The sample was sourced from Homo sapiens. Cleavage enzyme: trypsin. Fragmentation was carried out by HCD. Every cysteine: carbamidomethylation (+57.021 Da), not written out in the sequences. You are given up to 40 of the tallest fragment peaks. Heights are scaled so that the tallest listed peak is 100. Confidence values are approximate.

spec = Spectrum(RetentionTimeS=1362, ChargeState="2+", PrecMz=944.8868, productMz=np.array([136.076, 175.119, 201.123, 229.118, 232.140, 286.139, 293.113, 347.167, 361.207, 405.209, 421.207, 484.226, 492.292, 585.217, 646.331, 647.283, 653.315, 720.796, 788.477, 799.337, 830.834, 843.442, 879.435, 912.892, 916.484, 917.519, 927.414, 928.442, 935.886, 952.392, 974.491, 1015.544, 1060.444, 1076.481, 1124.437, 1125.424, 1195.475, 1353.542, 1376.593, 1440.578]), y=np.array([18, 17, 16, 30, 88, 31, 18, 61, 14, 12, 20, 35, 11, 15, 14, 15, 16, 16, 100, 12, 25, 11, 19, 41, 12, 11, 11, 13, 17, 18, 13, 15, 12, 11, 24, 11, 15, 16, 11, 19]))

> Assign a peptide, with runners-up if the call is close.
VEGYSGTAGDSM[Oxidation]AYHN[Deamidated]GR
Confidence: 99%

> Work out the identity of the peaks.
y2 (232.140) | y3 (347.167) | precursor-CH4SO++ (912.892) | y4 (484.226) | b3 (286.139) | b2 (229.118) | y16++ (830.834) | y10 (1124.437) | y14 (1440.578) | imm(Y) (136.076) | y8 (952.392) | precursor-H2O++ (935.886) | y1 (175.119) | a2 (201.123) | y13 (1353.542) | y14++ (720.796) | y11 (1195.475) | y5 (647.283) | y10-CH4SO (1060.444)

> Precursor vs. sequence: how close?
Expected m/z 944.8920; deviation -5.5 ppm.

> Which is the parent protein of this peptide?
Tenascin (TNC, P24821), residues 2103 to 2120.